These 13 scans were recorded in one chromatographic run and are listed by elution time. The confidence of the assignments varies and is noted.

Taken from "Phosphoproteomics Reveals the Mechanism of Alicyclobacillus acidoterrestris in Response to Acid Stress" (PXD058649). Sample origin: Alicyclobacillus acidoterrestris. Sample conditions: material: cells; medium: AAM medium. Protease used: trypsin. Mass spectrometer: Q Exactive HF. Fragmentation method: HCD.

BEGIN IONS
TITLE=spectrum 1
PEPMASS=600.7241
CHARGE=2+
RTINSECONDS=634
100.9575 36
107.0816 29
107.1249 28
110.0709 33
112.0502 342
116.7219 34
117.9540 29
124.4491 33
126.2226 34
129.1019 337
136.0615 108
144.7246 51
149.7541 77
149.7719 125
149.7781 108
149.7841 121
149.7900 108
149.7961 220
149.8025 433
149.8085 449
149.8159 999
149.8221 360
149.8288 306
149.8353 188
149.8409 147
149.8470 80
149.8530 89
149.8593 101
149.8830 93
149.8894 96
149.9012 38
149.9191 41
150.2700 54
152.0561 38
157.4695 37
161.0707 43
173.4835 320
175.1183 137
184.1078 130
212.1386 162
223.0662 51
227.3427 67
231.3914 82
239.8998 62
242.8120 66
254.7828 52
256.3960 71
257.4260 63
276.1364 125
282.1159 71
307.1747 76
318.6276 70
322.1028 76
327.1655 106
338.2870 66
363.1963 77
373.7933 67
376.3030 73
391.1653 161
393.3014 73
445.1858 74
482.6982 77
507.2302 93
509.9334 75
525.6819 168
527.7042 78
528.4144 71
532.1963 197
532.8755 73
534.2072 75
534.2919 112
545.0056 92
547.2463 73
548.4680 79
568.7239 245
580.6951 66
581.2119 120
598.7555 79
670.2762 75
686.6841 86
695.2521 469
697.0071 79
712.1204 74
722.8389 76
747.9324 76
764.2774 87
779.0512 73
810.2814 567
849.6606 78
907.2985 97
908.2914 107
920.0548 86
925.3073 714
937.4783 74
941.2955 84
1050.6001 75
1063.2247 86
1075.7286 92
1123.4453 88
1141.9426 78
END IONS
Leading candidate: M[Oxidation]KDDNYY[Phospho]R, probability 60% / M[Oxidation]KDDNY[Phospho]YR, probability 40%
What each peak is (first sequence): 175.12: y1+, 212.14: b2-CH4SO+, 276.14: b2+, 327.17: b3-CH4SO+, 391.17: b3+, 568.72: p-CH4SO++, 581.21: y3+, 695.25: y4+, 810.28: y5+, 907.30: y6-H2O+, 908.29: y6-NH3+, 925.31: y6+

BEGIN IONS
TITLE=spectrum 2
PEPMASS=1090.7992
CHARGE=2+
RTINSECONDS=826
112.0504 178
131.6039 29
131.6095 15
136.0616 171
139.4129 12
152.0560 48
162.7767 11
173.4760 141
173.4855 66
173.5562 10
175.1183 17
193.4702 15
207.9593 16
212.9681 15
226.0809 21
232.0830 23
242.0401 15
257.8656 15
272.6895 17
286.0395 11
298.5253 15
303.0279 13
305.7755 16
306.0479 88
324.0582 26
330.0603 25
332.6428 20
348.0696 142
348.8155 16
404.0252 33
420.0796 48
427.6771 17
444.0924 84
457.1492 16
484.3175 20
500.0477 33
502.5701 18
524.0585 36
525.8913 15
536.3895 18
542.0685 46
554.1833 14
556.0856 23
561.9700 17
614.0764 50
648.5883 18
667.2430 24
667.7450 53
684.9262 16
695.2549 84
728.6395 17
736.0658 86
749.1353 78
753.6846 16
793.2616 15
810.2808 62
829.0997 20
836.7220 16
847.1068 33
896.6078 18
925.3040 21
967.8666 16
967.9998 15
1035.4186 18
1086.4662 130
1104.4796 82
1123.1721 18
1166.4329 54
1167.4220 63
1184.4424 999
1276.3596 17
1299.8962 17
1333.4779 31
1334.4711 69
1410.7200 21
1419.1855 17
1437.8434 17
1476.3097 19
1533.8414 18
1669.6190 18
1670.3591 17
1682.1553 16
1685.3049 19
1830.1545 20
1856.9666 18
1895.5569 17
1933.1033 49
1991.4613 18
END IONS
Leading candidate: no confident match

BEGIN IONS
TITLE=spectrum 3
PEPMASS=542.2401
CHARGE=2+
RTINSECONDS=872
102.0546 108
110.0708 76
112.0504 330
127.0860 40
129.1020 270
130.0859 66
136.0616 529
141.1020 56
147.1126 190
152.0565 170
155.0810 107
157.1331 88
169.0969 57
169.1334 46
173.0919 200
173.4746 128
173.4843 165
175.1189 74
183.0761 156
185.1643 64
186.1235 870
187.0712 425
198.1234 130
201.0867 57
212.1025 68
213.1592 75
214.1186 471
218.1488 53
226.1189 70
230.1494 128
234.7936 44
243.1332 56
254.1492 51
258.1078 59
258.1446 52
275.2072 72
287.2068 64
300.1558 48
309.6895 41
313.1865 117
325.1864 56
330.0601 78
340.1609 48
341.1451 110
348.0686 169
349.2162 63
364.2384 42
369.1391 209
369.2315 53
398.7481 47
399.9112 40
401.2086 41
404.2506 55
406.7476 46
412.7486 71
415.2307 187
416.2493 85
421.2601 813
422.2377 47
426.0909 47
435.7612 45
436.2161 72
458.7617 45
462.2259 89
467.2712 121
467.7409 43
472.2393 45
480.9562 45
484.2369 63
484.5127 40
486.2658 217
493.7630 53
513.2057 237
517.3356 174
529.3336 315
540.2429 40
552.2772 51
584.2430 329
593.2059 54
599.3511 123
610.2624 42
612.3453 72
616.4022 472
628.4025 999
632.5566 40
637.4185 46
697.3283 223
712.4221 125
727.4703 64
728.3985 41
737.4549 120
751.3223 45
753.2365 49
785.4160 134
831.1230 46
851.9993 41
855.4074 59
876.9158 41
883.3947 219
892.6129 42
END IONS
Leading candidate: EAGELAGQT[Phospho]K, probability 99%
What each peak is: 102.05: a1+, 129.10: y1-H2O+, 130.09: y1-NH3+, 147.11: y1+, 173.09: a2+, 183.08: b2-H2O+, 201.09: b2+, 230.15: y2-H3PO4+, 258.11: b3+, 300.16: internal GEL, 340.16: y6-H2O++, 369.14: b4-H2O+, 415.23: y4-H3PO4+, 486.27: y5-H3PO4+, 513.21: y4+, 584.24: y5+, 599.35: y6-H3PO4+, 697.33: y6+, 728.40: y7-H3PO4+, 785.42: y8-H3PO4+, 883.39: y8+

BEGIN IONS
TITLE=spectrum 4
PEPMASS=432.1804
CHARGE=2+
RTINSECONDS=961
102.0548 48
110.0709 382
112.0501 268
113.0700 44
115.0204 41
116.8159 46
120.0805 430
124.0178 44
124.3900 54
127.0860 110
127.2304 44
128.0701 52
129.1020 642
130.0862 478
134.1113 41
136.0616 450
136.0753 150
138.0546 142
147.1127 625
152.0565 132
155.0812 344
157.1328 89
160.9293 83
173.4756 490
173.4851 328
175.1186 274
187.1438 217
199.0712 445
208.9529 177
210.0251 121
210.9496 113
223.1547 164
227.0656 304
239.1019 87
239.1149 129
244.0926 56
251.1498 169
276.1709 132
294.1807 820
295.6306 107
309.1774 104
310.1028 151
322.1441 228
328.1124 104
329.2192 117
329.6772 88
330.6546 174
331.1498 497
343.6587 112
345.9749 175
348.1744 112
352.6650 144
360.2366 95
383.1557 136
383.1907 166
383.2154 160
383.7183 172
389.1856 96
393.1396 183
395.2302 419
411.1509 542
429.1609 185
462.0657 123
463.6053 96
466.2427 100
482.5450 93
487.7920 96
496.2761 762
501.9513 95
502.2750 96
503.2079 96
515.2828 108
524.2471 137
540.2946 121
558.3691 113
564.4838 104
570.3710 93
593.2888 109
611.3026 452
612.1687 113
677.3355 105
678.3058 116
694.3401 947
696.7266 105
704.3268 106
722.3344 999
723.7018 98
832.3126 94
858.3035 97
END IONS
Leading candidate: AT[Phospho]DTTFK, probability 98%
What each peak is: 120.08: Imm-F, 129.10: y1-H2O+, 130.09: y1-NH3+, 147.11: y1+, 155.08: b2-H3PO4+, 276.17: y2-H2O+, 294.18: y2+, 383.19: p-H3PO4++, 395.23: y3+, 496.28: y4+, 593.29: y5-H2O+, 611.30: y5+, 694.34: y6-H3PO4+

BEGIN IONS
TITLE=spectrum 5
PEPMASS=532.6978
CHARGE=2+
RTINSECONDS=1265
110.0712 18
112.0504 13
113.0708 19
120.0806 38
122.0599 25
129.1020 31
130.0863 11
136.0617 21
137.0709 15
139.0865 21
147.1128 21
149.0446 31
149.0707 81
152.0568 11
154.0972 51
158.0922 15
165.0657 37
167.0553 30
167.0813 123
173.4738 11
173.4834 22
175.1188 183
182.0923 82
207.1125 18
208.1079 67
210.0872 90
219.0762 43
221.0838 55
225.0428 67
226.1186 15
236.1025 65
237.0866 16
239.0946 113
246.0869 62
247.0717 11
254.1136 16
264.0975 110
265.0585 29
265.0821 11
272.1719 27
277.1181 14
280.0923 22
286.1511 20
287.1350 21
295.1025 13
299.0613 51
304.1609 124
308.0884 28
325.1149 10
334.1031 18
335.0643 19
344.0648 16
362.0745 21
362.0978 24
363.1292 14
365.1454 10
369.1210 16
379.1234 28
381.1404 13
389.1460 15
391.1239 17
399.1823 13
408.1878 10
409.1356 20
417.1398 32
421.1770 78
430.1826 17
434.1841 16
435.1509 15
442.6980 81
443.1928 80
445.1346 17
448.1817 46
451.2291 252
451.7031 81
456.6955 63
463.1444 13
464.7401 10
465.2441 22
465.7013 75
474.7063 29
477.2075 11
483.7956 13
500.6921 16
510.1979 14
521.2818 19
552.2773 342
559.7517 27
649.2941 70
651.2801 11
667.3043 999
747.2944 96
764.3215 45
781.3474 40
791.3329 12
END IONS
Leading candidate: no confident match

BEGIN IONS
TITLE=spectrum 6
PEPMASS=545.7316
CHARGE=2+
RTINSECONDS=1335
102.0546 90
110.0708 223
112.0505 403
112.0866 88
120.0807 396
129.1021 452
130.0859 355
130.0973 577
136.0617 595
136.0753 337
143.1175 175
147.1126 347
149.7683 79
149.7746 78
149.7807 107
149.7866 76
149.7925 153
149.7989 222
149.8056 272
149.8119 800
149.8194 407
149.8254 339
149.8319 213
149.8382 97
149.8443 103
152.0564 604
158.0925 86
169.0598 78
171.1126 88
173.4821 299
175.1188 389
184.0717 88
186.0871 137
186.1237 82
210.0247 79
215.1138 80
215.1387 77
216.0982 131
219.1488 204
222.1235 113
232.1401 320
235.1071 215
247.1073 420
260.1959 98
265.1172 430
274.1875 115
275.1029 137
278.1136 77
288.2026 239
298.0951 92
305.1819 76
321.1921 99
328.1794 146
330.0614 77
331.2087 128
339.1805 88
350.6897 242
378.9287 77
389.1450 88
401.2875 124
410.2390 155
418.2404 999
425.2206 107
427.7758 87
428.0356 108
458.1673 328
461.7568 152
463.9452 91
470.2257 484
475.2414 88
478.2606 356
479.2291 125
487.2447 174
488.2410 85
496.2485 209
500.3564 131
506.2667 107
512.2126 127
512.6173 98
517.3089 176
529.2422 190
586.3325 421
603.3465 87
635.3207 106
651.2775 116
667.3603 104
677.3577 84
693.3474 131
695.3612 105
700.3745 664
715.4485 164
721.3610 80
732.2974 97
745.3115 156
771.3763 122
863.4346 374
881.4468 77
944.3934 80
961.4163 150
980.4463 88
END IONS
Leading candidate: EYNS[Phospho]VSVGR, probability 90%
What each peak is: 102.05: a1+, 112.09: Imm-R-NH3, 136.08: Imm-Y, 158.09: y1-NH3+, 175.12: y1+, 215.11: y2-NH3+, 232.14: y2+, 265.12: a2+, 275.10: b2-H2O+, 331.21: y3+, 350.69: y7-H3PO4++, 389.15: b3-H2O+, 418.24: y4+, 517.31: y5+, 586.33: y6-H3PO4+, 700.37: y7-H3PO4+, 863.43: y8-H3PO4+, 944.39: y8-NH3+, 961.42: y8+

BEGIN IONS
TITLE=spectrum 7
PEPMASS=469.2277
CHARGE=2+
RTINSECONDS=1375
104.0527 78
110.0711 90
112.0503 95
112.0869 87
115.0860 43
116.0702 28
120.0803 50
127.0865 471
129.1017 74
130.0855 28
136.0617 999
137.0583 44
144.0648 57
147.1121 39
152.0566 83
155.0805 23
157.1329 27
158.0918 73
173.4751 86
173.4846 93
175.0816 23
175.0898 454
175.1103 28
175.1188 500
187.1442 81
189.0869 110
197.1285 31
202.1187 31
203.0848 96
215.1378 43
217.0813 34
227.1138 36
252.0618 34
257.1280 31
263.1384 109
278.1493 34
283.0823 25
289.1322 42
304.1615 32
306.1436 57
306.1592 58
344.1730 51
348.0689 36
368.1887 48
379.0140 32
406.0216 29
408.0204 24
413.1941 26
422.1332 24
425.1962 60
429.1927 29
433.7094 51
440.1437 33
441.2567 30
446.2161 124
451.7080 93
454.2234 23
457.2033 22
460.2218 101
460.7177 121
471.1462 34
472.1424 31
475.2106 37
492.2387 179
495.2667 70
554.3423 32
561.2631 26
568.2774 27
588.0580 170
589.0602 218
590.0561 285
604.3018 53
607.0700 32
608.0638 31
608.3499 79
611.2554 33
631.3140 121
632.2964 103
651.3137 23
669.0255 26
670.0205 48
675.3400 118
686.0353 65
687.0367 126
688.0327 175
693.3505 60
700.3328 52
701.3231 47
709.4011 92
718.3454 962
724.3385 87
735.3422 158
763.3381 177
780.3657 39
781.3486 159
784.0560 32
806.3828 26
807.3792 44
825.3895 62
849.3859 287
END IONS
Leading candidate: AMSRWMR, probability 70%
What each peak is: 104.05: Imm-M, 112.09: Imm-R-NH3, 158.09: y1-NH3+, 175.09: a2+, 175.12: y1+, 203.08: b2+, 289.13: y2-NH3+, 306.16: y2+, 368.19: y5++, 425.20: y6-NH3++, 429.19: b4-NH3+, 433.71: y6++, 446.22: b4+, 460.22: p-H2O++, 460.72: p-NH3++, 475.21: y3-NH3+, 492.24: y3+, 561.26: internal MSRW, 604.30: a5+, 631.31: y4-NH3+, 632.30: b5+, 718.35: y5-NH3+, 735.34: a6+, 763.34: b6+, 849.39: y6-NH3+

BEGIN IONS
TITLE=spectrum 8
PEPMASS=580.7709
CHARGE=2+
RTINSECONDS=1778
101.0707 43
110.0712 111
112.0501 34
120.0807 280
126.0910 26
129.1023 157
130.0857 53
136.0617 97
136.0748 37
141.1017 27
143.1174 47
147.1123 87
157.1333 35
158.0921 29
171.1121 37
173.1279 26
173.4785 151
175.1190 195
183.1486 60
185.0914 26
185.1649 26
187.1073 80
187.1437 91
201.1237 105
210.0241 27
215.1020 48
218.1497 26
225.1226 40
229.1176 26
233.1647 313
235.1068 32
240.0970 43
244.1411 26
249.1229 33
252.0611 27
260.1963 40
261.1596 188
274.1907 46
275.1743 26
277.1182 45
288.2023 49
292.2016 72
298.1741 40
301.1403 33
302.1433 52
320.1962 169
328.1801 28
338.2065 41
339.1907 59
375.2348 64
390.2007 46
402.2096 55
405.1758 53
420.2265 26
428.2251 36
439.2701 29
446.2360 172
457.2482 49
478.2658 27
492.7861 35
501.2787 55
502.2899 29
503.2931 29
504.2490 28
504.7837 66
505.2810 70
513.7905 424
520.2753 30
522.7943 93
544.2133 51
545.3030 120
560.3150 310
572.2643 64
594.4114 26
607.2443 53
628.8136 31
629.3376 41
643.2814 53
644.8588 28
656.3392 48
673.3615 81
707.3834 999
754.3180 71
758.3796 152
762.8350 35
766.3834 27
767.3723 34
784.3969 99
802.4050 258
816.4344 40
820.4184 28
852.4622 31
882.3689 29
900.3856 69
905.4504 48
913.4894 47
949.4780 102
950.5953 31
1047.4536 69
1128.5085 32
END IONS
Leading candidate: IFEQVTTS[Phospho]R, probability 75% / IFEQVT[Phospho]TSR, probability 10% / IFEQVTT[Phospho]SR, probability 5%
What each peak is (first sequence): 101.07: Imm-Q, 120.08: Imm-F, 158.09: y1-NH3+, 175.12: y1+, 233.16: a2+, 244.14: y2-H3PO4+, 261.16: b2+, 390.20: b3+, 405.18: internal FEQ, 446.24: y4-H3PO4+, 504.25: internal FEQV, 544.21: y4+, 545.30: y5-H3PO4+, 643.28: y5+, 673.36: y6-H3PO4+, 754.32: y6-NH3+, 802.41: b7-NH3+, 882.37: y7-H2O+, 900.39: y7+, 949.48: y8-H3PO4+, 1047.45: y8+

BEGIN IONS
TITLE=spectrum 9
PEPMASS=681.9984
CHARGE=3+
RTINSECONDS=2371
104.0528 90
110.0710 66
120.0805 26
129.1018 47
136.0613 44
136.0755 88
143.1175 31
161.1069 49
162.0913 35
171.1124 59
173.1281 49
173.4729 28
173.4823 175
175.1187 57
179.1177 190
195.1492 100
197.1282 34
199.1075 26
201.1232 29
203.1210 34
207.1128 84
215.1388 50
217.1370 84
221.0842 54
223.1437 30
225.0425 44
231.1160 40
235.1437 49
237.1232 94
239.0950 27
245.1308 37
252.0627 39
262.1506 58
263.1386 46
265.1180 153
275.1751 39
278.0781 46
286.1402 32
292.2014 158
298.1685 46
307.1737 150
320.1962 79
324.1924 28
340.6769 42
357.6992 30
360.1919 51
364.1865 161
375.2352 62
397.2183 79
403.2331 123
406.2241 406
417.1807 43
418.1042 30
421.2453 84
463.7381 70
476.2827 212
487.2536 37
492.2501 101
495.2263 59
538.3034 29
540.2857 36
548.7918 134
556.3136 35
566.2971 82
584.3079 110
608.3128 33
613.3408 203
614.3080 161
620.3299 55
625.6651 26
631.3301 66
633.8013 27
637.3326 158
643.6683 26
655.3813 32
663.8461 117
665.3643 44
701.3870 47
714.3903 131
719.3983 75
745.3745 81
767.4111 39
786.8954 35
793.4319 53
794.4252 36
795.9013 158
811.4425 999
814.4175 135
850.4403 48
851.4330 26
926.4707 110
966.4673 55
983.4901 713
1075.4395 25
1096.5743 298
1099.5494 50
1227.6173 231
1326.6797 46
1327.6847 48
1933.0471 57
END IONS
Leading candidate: not identified

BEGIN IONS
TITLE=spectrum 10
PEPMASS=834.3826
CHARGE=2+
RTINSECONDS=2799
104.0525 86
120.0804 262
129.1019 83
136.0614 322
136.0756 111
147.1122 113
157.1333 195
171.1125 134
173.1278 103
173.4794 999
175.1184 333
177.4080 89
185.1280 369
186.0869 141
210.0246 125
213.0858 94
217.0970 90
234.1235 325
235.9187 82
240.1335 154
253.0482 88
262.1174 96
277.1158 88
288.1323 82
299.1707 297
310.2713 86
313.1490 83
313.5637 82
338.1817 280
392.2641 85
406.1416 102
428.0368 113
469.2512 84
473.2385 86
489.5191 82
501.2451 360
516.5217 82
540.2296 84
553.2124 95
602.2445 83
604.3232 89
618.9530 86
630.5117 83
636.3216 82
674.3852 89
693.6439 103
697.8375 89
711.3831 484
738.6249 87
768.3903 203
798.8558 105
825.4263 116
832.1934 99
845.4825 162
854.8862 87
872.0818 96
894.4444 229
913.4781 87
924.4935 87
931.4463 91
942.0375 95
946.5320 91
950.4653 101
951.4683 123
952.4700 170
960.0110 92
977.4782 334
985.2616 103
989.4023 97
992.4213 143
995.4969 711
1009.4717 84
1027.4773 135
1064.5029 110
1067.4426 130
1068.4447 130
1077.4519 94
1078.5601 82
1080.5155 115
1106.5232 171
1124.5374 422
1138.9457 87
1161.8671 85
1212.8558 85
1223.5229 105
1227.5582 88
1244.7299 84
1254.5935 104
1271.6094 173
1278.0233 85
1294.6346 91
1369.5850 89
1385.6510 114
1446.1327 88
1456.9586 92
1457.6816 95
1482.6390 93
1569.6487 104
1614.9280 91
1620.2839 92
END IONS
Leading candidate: IANFETS[Phospho]NPLYYR, probability 90%
What each peak is: 120.08: Imm-F, 136.08: Imm-Y, 157.13: a2+, 175.12: y1+, 185.13: b2+, 299.17: b3+, 338.18: y2+, 501.25: y3+, 711.38: y5+, 825.43: y6+, 894.44: y7-H3PO4+, 992.42: y7+, 995.50: y8-H3PO4+, 1124.54: y9-H3PO4+, 1271.61: y10-H3PO4+, 1369.59: y10+, 1385.65: y11-H3PO4+

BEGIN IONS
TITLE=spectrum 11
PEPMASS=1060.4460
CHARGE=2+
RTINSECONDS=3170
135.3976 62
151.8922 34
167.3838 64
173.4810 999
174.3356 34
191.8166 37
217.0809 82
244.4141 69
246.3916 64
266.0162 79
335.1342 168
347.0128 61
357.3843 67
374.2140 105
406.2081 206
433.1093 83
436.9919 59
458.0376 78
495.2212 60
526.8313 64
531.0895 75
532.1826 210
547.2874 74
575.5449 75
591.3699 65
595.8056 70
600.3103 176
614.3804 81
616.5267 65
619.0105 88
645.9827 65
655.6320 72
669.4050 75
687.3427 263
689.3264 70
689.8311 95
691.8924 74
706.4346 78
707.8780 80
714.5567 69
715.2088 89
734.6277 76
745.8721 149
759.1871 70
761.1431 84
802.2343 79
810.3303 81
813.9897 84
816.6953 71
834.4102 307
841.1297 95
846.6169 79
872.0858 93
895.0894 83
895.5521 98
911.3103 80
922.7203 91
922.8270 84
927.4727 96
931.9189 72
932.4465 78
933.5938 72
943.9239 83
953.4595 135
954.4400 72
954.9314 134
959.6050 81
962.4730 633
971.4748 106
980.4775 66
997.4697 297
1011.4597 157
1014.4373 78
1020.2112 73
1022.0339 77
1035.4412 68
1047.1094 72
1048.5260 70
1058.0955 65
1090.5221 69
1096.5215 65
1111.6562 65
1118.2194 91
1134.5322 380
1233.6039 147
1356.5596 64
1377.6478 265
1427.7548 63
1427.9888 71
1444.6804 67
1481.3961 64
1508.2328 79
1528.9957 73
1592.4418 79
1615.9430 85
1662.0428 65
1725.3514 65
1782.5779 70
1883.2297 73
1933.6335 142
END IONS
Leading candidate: [Gln->pyro-Glu]-QAT[Phospho]S[Phospho]VLGSVHYFSPEQAR, probability 99%
What each peak is: 374.21: y3+, 433.11: b4-H3PO4+, 495.22: internal YFSP, 531.09: b4+, 532.18: b5-H3PO4+, 600.31: y5+, 687.34: y6+, 689.33: y12++, 689.83: y12++ 13C, 745.87: y13++, 834.41: y7+, 997.47: y8+, 1011.46: p-H3PO4++, 1134.53: y9+, 1233.60: y10+, 1377.65: y12+

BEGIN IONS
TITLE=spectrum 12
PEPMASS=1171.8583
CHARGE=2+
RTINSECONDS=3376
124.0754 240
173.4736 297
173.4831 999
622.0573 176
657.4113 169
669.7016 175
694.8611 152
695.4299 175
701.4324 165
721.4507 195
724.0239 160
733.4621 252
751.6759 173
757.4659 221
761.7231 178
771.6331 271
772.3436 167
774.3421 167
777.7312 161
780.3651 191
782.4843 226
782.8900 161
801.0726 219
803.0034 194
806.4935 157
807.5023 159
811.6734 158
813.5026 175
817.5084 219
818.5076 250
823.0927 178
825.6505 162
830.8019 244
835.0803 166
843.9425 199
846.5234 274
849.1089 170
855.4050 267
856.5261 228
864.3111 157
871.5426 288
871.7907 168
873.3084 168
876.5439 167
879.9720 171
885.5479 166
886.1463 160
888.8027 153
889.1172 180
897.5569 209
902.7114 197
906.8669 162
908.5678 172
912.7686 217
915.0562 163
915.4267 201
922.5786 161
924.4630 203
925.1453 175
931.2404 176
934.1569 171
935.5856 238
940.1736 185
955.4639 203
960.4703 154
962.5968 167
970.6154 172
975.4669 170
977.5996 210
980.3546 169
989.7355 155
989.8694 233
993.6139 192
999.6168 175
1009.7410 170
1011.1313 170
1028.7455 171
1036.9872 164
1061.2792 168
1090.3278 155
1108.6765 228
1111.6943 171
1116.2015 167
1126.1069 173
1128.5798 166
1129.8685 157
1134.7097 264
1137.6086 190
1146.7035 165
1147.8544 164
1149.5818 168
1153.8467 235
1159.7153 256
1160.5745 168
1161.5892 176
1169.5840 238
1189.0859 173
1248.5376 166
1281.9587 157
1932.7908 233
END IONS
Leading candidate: unidentified

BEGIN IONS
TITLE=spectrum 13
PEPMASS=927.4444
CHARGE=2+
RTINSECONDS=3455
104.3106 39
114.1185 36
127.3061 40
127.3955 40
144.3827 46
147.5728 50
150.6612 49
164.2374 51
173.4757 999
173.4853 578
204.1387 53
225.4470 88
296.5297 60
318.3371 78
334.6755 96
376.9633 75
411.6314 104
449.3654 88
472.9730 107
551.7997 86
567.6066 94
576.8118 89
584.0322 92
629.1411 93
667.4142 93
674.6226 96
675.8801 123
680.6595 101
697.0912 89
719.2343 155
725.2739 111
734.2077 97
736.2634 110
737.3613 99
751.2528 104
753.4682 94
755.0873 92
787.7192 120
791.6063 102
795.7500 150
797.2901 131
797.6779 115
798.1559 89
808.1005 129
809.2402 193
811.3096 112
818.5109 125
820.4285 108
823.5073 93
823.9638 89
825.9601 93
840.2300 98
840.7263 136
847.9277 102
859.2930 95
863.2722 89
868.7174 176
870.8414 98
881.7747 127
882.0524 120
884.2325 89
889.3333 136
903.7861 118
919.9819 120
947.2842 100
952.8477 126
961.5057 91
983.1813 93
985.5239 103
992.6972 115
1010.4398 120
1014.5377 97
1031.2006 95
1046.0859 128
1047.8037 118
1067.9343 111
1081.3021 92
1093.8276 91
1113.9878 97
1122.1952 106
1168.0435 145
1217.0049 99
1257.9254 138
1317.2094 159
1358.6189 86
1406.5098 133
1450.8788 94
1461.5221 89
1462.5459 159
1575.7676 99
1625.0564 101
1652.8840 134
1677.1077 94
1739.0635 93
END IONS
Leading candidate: no confident match